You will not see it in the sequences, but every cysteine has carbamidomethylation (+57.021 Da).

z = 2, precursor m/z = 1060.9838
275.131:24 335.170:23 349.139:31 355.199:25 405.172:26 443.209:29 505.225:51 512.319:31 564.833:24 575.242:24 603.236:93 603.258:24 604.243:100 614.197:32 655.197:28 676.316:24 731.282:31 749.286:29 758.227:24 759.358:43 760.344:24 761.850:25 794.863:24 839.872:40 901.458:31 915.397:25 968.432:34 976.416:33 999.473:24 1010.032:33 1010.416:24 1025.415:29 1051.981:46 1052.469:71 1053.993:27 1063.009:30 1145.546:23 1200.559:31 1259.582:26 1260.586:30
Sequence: VSCWSELNEDQQDELIR, probability 0.50 / none of these, probability 0.50
Fragment annotation:
| m/z | ion |
|---|---|
| 901.46 | y7 |
| 1145.55 | y9 |
| 1259.58 | y10 |
| 794.86 | y13(2+) |
| 749.29 | b6 |
| 976.42 | b8 |
| 512.32 | y4-H2O |
| 999.47 | y8-NH3 |
| 731.28 | b6-H2O |
| 1051.98 | precursor-H2O(2+) |
| 1052.47 | precursor-NH3(2+) |
| 1260.59 | y10 isotope |

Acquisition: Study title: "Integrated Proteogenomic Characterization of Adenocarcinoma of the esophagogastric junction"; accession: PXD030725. The biological source of the sample is Homo sapiens. The sample: material: esophagogastric junction tissue. Cleavage enzyme: trypsin. Spectra were acquired on autoflex.